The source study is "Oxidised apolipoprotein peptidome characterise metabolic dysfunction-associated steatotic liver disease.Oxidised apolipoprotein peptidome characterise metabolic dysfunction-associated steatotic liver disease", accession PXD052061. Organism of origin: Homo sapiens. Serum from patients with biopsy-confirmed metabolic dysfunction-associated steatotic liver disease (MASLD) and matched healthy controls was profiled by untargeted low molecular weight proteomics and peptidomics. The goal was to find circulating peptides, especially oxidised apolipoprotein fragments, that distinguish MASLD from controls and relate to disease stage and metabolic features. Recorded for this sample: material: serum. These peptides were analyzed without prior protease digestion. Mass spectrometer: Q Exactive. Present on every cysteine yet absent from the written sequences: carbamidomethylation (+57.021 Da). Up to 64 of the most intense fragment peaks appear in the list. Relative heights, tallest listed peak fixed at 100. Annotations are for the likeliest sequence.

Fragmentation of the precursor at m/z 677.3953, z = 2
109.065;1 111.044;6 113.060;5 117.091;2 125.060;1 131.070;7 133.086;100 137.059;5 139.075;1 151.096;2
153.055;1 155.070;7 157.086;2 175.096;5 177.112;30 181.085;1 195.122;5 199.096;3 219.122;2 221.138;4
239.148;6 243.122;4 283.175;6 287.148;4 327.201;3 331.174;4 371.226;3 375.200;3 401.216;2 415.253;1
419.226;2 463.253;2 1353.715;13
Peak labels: nothing assigned
Possible sequences: unidentified
Neutral mass: 1352.776 Da